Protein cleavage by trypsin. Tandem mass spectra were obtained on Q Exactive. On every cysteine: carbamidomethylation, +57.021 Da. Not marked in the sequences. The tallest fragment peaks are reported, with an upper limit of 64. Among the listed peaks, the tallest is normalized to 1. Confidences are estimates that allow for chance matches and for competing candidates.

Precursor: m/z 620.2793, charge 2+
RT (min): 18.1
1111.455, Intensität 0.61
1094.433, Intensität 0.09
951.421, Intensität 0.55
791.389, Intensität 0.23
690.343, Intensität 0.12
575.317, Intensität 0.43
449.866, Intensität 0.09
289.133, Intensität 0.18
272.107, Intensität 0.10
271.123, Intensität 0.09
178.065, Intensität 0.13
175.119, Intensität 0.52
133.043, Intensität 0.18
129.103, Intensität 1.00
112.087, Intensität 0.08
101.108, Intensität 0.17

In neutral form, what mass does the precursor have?
It comes to 1238.544 Da, via (m/z − 1.00728) × 2.

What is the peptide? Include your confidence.
KCCTDSLAER (99%)

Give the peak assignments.
101.108 a1, 112.087 imm(R-NH3), 133.043 imm(C(cam)), 175.119 y1, 271.123 b2-H2O, 272.107 b2-NH3, 289.133 b2, 575.317 y5, 690.343 y6, 791.389 y7, 951.421 y8, 1094.433 y9-NH3, 1111.455 y9

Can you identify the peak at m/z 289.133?
The peak at m/z 289.133 comes from b2, that is, the first 2 residues (KC), charge 1+.

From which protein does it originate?
Albumin (ALB, P35747), residues 498 to 507.